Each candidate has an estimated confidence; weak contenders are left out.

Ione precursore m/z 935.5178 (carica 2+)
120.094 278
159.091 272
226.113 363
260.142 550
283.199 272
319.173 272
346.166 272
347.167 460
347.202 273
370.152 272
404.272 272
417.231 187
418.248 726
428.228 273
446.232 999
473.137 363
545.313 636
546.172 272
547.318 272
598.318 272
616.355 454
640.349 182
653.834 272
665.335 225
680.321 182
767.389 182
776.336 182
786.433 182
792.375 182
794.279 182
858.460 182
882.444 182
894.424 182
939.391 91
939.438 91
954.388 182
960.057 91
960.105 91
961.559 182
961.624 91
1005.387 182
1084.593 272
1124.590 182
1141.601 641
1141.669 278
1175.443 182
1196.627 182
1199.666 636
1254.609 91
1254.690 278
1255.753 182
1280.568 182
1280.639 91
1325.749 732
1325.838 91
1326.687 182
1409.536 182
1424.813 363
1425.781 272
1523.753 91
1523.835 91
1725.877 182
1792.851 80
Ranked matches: {"[iTRAQ4plex]-DSVVALGGPSWNVLVGR": "strong"}
Chemical formula: C81[13C]3H136N23[15N]O24
Theoretical neutral mass: 1869.0230 Da
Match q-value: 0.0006
Source protein: peroxidase (COLO4_09260, A0A1R3KCM6)
Position in protein: 47-63
Precursor neutral mass: 1869.021 Da
Matched peaks:
| m/z | ion |
|---|---|
| 159.091 | imm. W |
| 260.142 | b1 |
| 319.173 | a2 |
| 347.167 | b2 |
| 418.248 | a3 |
| 428.228 | b3-H2O |
| 446.232 | b3 |
| 545.313 | b4 |
| 598.318 | b5-H2O |
| 616.355 | b5 |
| 786.433 | b7 |
| 1084.593 | y10 |
| 1124.590 | y11-NH3 |
| 1141.601 | y11 |
| 1254.690 | y12 |
| 1325.749 | y13 |
| 1424.813 | y14 |
| 1523.835 | y15 |

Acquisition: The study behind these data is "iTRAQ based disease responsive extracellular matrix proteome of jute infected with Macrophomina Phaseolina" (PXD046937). Sample source (organism): Corchorus olitorius. Experimental condition: run type: fraction series; material: seedling extracellular matrix; extract: CaCl2-extracted cell wall proteins; itraq mix: uninfected control (114), Macrophomina phaseolina infected 24 h (115), 48 h (116), 96 h (117); fraction: SCX fraction 5. enzyme=trypsin. The instrument was TripleTOF 6600.